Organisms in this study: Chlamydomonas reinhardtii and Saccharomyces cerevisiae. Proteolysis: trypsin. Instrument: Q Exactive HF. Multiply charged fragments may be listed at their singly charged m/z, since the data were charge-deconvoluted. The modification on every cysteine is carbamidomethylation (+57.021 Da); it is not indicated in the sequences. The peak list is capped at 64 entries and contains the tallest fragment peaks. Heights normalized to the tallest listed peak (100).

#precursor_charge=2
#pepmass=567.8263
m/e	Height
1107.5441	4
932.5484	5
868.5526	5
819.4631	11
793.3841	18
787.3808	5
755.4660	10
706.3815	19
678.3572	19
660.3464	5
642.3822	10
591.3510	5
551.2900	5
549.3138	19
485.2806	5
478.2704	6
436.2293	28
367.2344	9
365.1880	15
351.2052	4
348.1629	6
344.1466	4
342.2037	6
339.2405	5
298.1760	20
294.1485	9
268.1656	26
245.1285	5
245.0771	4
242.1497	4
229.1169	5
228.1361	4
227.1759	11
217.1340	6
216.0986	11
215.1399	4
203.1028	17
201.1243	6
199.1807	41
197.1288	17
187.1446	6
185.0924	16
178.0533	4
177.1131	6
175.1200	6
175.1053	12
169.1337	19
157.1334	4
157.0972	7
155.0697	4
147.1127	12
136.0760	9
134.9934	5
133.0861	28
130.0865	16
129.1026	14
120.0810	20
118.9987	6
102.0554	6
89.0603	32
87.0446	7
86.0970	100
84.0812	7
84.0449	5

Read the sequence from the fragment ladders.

Taking the precursor at m/z 567.8263 with its charge of 2+, we get a neutral mass of 1133.638 Da.

y series, reading in from the C-terminus, initial value water plus a proton (19.018):
y1 147.1127: +128.0949 = K
y2 294.1485: +147.0358 = M(+15.99)
y3 365.1880: +71.0395 = A
y4 478.2704: +113.0824 = L/I
y5 591.3510: +113.0806 = L/I
y6 706.3815: +115.0305 = D
y7 819.4631: +113.0816 = L/I
y8 932.5484: +113.0853 = L/I
Intact peptide (MH+) less the final y ion: 202.10 = maybe A + M, or T + T; order not shown

From these steps alone: [202.10 Da]LLDLLAM[Oxidation]K. L stands for leucine or isoleucine, which have the same mass.

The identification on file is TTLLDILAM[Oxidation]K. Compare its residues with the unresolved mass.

TT weighs 202.095, for the gap of 202.10.
Peptide mass: 1133.637 Da (calculated).

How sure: very high, 99%
Ion assignments:
K-NH3 immonium 84.0812
L/I immonium 86.0970
y1-H2O 129.1026
y1-NH3 130.0865
y1 147.1127
a2 175.1053
b2-H2O 185.0924
b2 203.1028
y2 294.1485
b3-H2O 298.1760
int LLD 342.2037
y3-NH3 348.1629
y3 365.1880
y4 478.2704
y5 591.3510
y6-CH4SO 642.3822
y6 706.3815
y7-CH4SO 755.4660
y7 819.4631
y8-CH4SO 868.5526
y8 932.5484